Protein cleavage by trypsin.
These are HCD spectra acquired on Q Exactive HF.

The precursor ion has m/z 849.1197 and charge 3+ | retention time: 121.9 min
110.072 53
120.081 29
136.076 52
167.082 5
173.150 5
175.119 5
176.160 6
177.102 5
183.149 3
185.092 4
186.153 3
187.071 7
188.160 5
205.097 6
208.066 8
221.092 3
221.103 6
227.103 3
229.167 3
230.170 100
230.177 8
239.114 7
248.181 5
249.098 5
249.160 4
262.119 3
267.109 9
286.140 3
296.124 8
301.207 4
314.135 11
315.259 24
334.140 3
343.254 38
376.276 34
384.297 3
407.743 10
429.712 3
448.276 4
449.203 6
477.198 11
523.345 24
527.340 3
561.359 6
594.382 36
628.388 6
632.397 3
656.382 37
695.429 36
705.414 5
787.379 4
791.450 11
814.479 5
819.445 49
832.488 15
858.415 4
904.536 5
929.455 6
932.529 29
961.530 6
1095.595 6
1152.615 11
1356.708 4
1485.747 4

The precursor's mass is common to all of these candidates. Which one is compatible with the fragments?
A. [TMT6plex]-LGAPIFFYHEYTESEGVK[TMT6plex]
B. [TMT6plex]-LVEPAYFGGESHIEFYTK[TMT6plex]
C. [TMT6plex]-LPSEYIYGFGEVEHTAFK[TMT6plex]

It's C: [TMT6plex]-LPSEYIYGFGEVEHTAFK[TMT6plex].

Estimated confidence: 0.99
Ion assignments:
110.072  imm H
120.081  imm F
136.076  imm Y
167.082  PS-H2O internal
177.102  GF-CO internal
185.092  PS internal
187.071  GE internal
205.097  GF internal
221.092  YG internal
221.103  HT-H2O internal
230.170  tag ion
239.114  HT internal
249.098  EH-H2O internal
262.119  GFG internal
267.109  EH internal
286.140  GEV internal
296.124  PSE-H2O internal
314.135  PSE internal
315.259  a1
334.140  FGE internal
343.254  b1
376.276  y1
407.743  y5-H2O 2+
477.198  PSEY internal
523.345  y2
527.340  b3
594.382  y3
628.388  a4
656.382  b4
695.429  y4
791.450  a5
814.479  y5-H2O
819.445  b5
832.488  y5
904.536  a6
932.529  b6
961.530  y6
1095.595  b7
1152.615  b8
1356.708  b10
1485.747  b11